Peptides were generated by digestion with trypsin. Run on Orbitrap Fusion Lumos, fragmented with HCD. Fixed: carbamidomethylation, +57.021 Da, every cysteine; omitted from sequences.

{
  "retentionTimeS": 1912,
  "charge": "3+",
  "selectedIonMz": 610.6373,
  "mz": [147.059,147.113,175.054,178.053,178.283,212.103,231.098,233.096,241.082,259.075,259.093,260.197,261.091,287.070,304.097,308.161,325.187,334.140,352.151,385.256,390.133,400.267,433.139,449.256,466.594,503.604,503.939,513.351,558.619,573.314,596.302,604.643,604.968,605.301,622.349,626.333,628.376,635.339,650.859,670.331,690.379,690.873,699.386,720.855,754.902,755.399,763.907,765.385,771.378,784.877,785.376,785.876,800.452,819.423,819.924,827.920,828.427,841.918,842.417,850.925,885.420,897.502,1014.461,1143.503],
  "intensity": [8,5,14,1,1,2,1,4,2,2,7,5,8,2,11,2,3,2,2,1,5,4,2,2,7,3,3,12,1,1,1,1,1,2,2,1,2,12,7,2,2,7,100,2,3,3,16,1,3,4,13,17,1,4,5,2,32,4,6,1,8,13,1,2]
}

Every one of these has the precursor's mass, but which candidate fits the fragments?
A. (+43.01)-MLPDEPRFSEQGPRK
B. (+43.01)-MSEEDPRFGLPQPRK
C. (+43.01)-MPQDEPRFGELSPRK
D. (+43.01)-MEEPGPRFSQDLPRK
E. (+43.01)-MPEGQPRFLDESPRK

D, (+43.01)-MEEPGPRFSQDLPRK. Matched b and y ions by option: 4 for A, 4 for B, 4 for C, 12 for D and 4 for E.

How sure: 90%
Peak assignments: 147.06 (a1), 147.11 (y1), 175.05 (b1), 231.10 (internal EE-CO), 241.08 (internal EE-H2O), 259.09 (internal EE), 304.10 (b2), 400.27 (y3), 433.14 (b3), 466.59 (y12^3), 513.35 (y4), 604.97 (p-NH3^3), 605.30 (p-NH3^3 iso1), 622.35 (y10^2), 628.38 (y5), 650.86 (y11^2), 690.38 (y12-H2O^2), 690.87 (y12-NH3^2), 699.39 (y12^2), 754.90 (y13-H2O^2), 755.40 (y13-NH3^2), 763.91 (y13^2), 819.42 (y14-H2O^2), 819.92 (y14-H2O^2 iso1), 828.43 (y14^2)